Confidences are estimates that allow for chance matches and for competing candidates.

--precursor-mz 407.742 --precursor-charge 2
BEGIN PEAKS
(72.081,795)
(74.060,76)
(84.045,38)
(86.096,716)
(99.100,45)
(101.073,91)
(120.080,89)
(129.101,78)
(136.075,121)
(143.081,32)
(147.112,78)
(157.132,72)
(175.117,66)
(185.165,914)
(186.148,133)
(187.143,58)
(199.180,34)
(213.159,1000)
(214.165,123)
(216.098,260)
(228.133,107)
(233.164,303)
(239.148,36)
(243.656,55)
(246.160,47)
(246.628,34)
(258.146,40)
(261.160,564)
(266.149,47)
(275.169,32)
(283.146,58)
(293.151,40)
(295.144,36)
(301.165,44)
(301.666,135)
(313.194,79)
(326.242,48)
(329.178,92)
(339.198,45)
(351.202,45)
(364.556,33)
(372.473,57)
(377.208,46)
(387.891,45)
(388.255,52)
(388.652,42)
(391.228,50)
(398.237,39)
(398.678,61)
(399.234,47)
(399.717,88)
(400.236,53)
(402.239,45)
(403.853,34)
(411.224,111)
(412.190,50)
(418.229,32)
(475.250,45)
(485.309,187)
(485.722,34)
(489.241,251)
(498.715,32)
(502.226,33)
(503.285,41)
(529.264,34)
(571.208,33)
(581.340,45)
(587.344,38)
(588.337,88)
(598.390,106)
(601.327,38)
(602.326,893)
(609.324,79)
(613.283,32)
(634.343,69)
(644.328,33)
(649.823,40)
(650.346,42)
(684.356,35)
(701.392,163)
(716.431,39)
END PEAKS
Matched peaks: b2 = 213.159, a2 = 185.165, y5 = 602.326, imm. V = 72.081, imm. L/I = 86.096, y4 = 489.241, y6 = 701.392, y5^2 = 301.666, b2 iso1 = 214.165, internal-IN = 228.133, y1 = 175.117, b3 = 326.242, y2 = 246.160, prec-NH3^2 = 399.234, y6^2 = 351.202, y5-NH3^2 = 293.151, imm. E-H2O = 84.045, y6-NH3 = 684.356
Candidates:
#1 LVINEAR - 0.90
Calculated mass: 813.4709 Da | From protein: EF-hand domain-containing protein (MEALZ_0971, G4T3W6) | Location: 342-348 | Measured neutral mass: 813.469 Da | Order not shown by the fragments: N4-E5

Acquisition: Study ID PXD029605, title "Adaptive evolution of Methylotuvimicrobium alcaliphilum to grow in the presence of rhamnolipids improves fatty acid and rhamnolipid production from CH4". The sample was prepared from Methylotuvimicrobium alcaliphilum 20Z. Experimental condition: material: cells; medium: Pi medium with methane. Digest: trypsin. Spectrometer: 6550 iFunnel Q-TOF LC/MS.